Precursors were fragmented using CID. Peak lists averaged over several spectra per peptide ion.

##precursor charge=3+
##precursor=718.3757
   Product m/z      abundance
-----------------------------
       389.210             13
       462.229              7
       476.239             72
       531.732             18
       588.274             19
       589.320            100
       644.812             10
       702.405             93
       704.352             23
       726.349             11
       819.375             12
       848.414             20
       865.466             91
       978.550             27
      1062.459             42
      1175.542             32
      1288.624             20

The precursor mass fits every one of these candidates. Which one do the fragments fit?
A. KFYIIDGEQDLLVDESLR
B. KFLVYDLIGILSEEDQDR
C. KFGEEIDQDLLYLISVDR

Choice C, KFGEEIDQDLLYLISVDR.

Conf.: 0.99
Assigned peaks: {"389.210": "y3+", "476.239": "y4+", "589.320": "y5+", "702.405": "y6+", "865.466": "y7+", "978.550": "y8+", "462.229": "b4+", "704.352": "b6+", "819.375": "b7+", "1062.459": "b9+", "531.732": "b9++", "1175.542": "b10+", "588.274": "b10++", "1288.624": "b11+", "644.812": "b11++", "726.349": "b12++"}